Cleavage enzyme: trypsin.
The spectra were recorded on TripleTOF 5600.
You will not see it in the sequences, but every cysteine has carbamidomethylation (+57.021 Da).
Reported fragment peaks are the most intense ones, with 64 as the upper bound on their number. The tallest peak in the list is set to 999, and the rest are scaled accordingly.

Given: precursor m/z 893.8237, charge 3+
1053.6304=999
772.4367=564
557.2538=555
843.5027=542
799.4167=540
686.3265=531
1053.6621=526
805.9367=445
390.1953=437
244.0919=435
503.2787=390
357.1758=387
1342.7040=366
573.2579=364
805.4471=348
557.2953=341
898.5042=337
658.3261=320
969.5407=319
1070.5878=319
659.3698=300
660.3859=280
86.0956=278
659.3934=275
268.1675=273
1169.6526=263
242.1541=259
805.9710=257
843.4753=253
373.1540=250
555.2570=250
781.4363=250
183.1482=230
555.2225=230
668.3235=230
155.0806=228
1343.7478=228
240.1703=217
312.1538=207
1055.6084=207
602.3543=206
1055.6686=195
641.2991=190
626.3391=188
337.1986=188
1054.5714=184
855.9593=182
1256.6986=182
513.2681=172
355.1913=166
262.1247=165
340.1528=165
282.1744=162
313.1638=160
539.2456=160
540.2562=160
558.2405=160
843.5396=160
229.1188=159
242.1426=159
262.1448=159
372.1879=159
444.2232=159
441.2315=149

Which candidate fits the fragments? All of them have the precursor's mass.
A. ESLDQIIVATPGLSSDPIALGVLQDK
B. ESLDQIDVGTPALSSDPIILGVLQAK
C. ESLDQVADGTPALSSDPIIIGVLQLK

Candidate A. Number of matched b and y ions: 16 for A, 2 for B and 1 for C.

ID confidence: 0.99
Labelled peaks:
ion	m/z
imm L/I	86.0956
y2	262.1448
internal PGL	268.1675
b3-H2O	312.1538
internal LDQ	357.1758
y3-H2O	372.1879
y3	390.1953
y4	503.2787
internal PGLSSD	557.2538
b5	573.2579
y5	602.3543
y6	659.3698
b6-H2O	668.3235
b6	686.3265
b7	799.4167
y16++	805.4471
y8	843.5027
y17++	855.9593
b8	898.5042
b9	969.5407
y10	1053.6304
b10	1070.5878
y13	1342.7040